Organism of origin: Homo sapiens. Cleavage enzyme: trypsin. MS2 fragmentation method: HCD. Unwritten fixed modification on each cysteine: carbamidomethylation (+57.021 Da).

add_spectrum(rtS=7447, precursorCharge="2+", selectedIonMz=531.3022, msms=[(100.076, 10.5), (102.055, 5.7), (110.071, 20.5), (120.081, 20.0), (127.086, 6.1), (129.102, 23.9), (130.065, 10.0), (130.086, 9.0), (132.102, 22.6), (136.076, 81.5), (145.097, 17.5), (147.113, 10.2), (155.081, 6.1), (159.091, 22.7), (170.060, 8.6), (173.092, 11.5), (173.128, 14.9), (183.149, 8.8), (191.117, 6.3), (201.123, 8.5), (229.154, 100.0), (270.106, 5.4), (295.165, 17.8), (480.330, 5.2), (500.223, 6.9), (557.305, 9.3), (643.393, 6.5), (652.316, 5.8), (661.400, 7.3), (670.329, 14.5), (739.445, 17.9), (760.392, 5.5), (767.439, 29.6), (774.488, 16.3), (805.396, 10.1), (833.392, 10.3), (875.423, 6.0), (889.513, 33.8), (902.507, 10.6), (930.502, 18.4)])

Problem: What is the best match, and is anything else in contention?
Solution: ATDLRPIYI (0.99)

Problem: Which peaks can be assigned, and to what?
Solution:
y(1) 132.102
imm Y 136.076
a(2) 145.097
b(2)-H2O 155.081
b(2) 173.092
b(3)-H2O 270.106
y(2) 295.165
int LRPI 480.330
b(5) 557.305
y(5) 661.400
a(7) 739.445
b(7) 767.439
y(6) 774.488
y(7) 889.513
a(8) 902.507
b(8) 930.502

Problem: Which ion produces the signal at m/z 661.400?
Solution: The peak at m/z 661.400 is the ion y(5), which here means the last 5 residues (RPIYI), charge 1+.

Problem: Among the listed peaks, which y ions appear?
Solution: y1, y2, y5, y6 and y7.

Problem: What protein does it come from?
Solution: Guanylate kinase (GUK1, Q16774), residues 112 to 120.